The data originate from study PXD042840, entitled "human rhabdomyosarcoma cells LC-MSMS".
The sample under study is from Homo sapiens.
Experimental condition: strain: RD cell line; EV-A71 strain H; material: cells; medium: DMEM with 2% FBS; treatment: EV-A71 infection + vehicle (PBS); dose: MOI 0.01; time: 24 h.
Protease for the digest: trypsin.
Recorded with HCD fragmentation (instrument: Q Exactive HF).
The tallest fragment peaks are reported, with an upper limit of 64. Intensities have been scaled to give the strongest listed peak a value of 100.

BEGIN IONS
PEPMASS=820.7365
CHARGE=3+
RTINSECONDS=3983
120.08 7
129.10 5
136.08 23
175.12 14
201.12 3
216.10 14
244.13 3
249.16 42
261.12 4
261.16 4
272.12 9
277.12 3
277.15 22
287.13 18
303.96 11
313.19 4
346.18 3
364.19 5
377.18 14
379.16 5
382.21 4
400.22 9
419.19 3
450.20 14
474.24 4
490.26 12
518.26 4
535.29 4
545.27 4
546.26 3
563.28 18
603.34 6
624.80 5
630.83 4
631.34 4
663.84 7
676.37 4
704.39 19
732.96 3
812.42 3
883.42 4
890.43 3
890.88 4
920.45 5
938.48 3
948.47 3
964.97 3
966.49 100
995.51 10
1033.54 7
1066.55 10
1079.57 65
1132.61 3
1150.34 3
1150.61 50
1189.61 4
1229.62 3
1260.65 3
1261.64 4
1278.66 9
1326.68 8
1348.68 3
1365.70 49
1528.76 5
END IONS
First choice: DGVFLYFEDNAGVIVN(deam)NKGEMK (confidence 45%); or DGVFLYFEDNAGVIVNN(deam)KGEMK (confidence 40%)
Too few site-determining ions to place the modification firmly.
Organism: Homo sapiens
Assigned peaks, taking the likeliest candidate: y8 = 920.45; y9 = 1033.54; y10 = 1132.61; y11 = 1189.61; y12 = 1260.65; y12²⁺ = 630.83; y16²⁺ = 883.42; y17²⁺ = 964.97; b3 = 272.12; b4 = 419.19; y1-H2O = 129.10; y2-NH3 = 261.12; a3 = 244.13; imm(F) = 120.08; imm(Y) = 136.08